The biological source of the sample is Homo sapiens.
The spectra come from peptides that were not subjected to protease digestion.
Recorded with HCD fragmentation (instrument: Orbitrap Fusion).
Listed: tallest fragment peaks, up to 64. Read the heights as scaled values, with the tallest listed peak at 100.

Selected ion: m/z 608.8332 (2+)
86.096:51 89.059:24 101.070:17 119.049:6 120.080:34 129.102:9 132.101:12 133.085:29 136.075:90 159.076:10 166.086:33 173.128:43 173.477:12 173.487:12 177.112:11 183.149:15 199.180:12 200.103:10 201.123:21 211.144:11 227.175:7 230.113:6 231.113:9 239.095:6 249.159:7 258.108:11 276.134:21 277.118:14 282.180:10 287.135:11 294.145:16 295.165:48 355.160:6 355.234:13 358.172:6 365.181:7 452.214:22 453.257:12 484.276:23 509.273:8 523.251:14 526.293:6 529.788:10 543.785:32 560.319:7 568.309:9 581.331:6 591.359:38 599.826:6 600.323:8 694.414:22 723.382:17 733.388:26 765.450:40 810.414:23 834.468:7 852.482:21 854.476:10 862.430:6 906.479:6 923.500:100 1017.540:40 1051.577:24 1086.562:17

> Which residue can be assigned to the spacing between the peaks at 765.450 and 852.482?
The residue mass of serine (S) is 87.032, which matches the gap of 87.032.

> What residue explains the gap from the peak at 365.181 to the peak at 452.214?
Gap 87.033: serine (S), residue mass 87.032.

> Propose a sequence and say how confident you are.
- LLQEPIASAQF | very high, 99%

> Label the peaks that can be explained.
y1 (166.086), y2 (294.145), y3 (365.181), y4 (452.214), y5 (523.251), y7 (733.388), y8 (862.430), b2 (227.175), b3 (355.234), b4 (484.276), b5 (581.331), b6 (694.414), b7 (765.450), b8 (852.482), b10 (1051.577), y2-H2O (276.134), y2-NH3 (277.118), b8-H2O (834.468), a2 (199.180), precursor-H2O(2+) (599.826), precursor-NH3(2+) (600.323), internal ASA (230.113), internal PIA (282.180), internal SAQ (287.135), internal QEP (355.160), internal ASAQ (358.172), internal PIASAQ (568.309), L/I immonium (86.096), Q immonium (101.070), F immonium (120.080)
Probable second peptide in the scan: SLYNKGFIYL, charge 2, m/z 609.33; its peaks: y1 (132.101), b2 (201.123), y2 (295.165), b7 (810.414), y7 (854.476), b8 (923.500), y8 (1017.540), b9 (1086.562)